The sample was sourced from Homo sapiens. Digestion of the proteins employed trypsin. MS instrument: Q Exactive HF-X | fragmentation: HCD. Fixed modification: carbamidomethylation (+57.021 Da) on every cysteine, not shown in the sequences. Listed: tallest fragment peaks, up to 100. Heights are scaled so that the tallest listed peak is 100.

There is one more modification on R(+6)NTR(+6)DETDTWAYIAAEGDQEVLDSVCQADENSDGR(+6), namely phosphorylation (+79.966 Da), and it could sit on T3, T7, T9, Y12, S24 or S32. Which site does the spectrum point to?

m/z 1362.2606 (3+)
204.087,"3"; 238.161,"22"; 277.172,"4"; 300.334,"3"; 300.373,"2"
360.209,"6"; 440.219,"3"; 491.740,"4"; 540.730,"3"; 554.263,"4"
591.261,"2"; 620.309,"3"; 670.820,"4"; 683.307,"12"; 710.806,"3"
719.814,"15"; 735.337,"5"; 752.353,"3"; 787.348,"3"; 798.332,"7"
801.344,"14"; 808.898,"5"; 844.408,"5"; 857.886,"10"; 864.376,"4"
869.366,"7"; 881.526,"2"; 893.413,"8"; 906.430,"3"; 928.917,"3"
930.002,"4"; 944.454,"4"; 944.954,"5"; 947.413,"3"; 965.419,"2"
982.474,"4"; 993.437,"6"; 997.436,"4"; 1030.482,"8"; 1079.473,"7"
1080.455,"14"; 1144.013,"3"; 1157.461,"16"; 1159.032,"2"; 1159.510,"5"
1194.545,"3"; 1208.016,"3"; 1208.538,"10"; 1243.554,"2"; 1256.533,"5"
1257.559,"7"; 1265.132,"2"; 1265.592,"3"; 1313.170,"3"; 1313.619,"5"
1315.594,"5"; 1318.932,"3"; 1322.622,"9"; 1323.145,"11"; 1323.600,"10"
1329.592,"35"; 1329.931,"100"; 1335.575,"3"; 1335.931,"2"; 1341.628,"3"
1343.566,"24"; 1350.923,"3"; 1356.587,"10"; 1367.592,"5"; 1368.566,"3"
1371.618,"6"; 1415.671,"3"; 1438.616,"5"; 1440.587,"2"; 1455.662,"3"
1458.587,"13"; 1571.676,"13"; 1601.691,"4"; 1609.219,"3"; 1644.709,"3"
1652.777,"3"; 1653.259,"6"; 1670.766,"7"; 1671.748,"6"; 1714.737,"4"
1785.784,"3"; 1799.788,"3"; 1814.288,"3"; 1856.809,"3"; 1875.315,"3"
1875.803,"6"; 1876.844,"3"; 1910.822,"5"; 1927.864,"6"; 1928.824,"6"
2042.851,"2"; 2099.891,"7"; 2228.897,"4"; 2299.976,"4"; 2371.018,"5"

Looking at b4 at 620.309, b5 at 735.337 and b6 at 864.376, the match is with T3, not with T7. The ion evidence from b5 at 735.337, b6 at 864.376 and b8 at 1080.455 matches a modified T3 and not a modification on T9. Supporting ion data: b11²⁺ at 719.814, b5 at 735.337 and b8 at 1080.455. Fit: T3, not Y12. The answer is T3, corresponding to R(+6)NT(ph)R(+6)DETDTWAYIAAEGDQEVLDSVCQADENSDGR(+6).

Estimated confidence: 0.99
Explained peaks: y2 (238.161) | b2 (277.172) | b3-H3PO4 (360.209) | y4 (440.219) | b8-H3PO4²⁺ (491.740) | b8²⁺ (540.730) | y5 (554.263) | b9²⁺ (591.261) | b4 (620.309) | b11-H3PO4²⁺ (670.820) | y6 (683.307) | b11-H2O²⁺ (710.806) | b11²⁺ (719.814) | b5 (735.337) | b12-H3PO4²⁺ (752.353) | y7 (798.332) | b12²⁺ (801.344) | b13-H3PO4²⁺ (808.898) | b14-H3PO4²⁺ (844.408) | b13²⁺ (857.886) | b6 (864.376) | y8 (869.366) | b14²⁺ (893.413) | b15²⁺ (928.917) | b16-H3PO4²⁺ (944.454) | b16-H3PO4²⁺ iso1 (944.954) | b7-H2O (947.413) | b7 (965.419) | b8-H3PO4 (982.474) | b16²⁺ (993.437) | y9 (997.436) | b18-H3PO4²⁺ (1030.482) | b18²⁺ (1079.473) | b8 (1080.455) | y10 (1157.461) | b20-H3PO4²⁺ (1159.032) | b20²⁺ (1208.016) | y11 (1256.533) | b21²⁺ (1257.559) | b23-H3PO4²⁺ (1322.622) | parent-H3PO4³⁺ (1329.592) | parent-H3PO4³⁺ iso1 (1329.931) | y12 (1343.566) | parent-NH3³⁺ (1356.587) | b10 (1367.592) | b23²⁺ (1371.618) | b25-H3PO4²⁺ (1415.671) | b11 (1438.616) | y13-H2O (1440.587) | b25-H2O²⁺ (1455.662) | y13 (1458.587) | y14 (1571.676) | b12 (1601.691) | b29-H3PO4²⁺ (1652.777) | y15 (1670.766) | b13 (1714.737) | b14 (1785.784) | y16 (1799.788) | y32²⁺ (1814.288) | b15 (1856.809) | b33-H3PO4²⁺ (1875.315) | b33-H3PO4²⁺ iso1 (1875.803) | y17-NH3 (1910.822) | y17 (1927.864) | y18 (2042.851) | y19 (2099.891) | y20 (2228.897) | y21 (2299.976) | y22 (2371.018)